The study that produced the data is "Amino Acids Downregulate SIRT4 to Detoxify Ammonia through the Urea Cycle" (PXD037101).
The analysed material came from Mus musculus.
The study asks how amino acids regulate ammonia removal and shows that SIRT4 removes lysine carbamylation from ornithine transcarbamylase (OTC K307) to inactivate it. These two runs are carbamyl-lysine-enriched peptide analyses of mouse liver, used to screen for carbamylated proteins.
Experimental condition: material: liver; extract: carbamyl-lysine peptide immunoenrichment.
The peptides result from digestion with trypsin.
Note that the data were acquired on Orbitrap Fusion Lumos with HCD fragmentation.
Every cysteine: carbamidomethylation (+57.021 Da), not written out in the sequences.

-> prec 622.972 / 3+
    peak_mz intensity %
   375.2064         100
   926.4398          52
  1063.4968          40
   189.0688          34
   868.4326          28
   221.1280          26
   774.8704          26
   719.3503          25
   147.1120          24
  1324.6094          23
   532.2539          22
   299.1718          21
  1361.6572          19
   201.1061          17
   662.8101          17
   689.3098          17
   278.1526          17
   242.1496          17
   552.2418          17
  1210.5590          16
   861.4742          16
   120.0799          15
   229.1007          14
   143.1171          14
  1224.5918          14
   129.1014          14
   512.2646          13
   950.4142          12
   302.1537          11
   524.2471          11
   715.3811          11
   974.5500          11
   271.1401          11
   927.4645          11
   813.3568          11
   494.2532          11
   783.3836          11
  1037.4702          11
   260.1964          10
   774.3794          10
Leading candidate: MGLQINFHGDELHPMK, very strong
Calculated monoisotopic mass: 1865.8917 Da | Intensity explained: 72% | Bonds covered: 12 of 15 | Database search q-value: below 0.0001 | Protein match: Probable imidazolonepropionase (Amdhd1, Q9DBA8) | Taxon: Mus musculus
Identified fragments: 120.0799 imm(F); 129.1014 y1-H2O+; 147.1120 y1+; 189.0688 b2+; 201.1061 int PM-CO; 229.1007 int PM; 242.1496 int LQ; 278.1526 y2+; 299.1718 int GLQ; 302.1537 b3+; 375.2064 y3+; 494.2532 y4-H2O+; 512.2646 y4+; 532.2539 y9++; 662.8101 y11++; 719.3503 y12++; 774.3794 y13-H2O++; 774.8704 y13-NH3++; 783.3836 y13++; 868.4326 y15++; 926.4398 y8+; 1063.4968 y9+; 1210.5590 y10+; 1324.6094 y11+